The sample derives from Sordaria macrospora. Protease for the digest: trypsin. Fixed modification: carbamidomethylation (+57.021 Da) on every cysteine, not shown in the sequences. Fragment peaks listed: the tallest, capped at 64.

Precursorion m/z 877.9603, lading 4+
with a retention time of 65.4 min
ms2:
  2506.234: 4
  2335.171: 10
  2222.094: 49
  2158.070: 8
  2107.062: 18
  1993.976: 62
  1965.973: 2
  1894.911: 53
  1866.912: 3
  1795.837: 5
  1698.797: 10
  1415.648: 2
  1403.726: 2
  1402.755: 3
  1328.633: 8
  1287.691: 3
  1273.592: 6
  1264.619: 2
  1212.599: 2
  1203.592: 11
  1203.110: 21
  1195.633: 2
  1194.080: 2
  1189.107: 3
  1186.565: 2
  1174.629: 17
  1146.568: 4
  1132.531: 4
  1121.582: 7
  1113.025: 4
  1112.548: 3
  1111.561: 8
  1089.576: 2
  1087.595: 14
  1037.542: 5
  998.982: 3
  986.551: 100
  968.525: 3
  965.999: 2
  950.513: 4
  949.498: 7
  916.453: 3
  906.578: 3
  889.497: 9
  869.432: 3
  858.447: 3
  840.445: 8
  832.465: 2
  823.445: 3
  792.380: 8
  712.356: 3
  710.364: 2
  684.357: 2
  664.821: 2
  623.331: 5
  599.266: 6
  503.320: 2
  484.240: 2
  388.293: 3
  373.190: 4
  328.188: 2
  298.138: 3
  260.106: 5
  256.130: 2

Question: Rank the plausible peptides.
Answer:
#1 VCIIHSLSM(ox)ESPGRDPVVIDLSTPGSLEDLKK - 0.99

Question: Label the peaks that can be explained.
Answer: 986.551 [y9+], 1993.976 [b18+], 1894.911 [b17+], 2222.094 [b20+], 2107.062 [b19+], 1174.629 [y11+], 1087.595 [y10+], 1698.797 [b15+], 2335.171 [b21+], 889.497 [y8+], 1111.561 [b20++], 792.380 [b14++], 1121.582 [b31+++], 1273.592 [b11+], 599.266 [int PGSLED], 1795.837 [b16+], 623.331 [b5+], 260.106 [b2+], 2506.234 [b23-NH3+], 373.190 [b3+], 1866.912 [a17+], 388.293 [y3+], 823.445 [b7+], 1402.755 [y13+], 328.188 [int VID], 1965.973 [a18+], 484.240 [int PGSLE], 256.130 [int TPG], 1186.565 [b10+], 503.320 [y4+], 710.364 [b6+], 832.465 [y7+]

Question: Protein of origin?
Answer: Rho GDP-dissociation inhibitor (SMACR_04679, A0A8S8ZS16), residues 62 to 93.

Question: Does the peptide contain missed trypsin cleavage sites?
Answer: 2 in total, after R14 and K31.

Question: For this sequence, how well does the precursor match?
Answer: The calculated m/z comes out at 877.9561, for an error of +4.8 ppm.